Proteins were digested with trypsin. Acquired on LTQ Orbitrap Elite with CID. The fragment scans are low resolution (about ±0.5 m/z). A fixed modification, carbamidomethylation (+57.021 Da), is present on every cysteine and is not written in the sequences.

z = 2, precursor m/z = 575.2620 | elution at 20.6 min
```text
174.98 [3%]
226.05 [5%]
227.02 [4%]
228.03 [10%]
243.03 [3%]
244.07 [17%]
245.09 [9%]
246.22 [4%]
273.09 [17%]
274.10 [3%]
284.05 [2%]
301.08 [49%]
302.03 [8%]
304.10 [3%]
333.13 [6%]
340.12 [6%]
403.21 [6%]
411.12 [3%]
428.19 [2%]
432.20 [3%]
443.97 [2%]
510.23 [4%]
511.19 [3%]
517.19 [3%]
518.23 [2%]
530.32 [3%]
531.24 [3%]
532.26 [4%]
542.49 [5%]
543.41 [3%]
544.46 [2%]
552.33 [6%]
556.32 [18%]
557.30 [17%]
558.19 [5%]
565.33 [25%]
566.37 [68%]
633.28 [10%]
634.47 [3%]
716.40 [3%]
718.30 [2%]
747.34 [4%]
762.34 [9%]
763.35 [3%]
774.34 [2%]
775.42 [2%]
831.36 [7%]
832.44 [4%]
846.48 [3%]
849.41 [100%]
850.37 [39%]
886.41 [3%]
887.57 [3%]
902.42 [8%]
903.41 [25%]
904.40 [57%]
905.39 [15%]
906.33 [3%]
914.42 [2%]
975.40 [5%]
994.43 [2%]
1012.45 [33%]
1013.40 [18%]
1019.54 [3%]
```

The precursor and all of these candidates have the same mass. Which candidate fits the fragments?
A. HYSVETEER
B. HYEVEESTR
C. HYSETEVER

Answer: C

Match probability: 99%
What each peak is:
ion	m/z
y1	174.98
y2	304.10
y3	403.21
y4	532.26
y5	633.28
y6	762.34
y7	849.41
y8	1012.45
b2	301.08
b4	517.19
b6	747.34
b7	846.48
b8	975.40
y7-H2O	831.36
y8-H2O	994.43
a2	273.09
precursor-H2O++	566.37
y5 13C	634.47
y6 13C	763.35
y7 13C	850.37
y8 13C	1013.40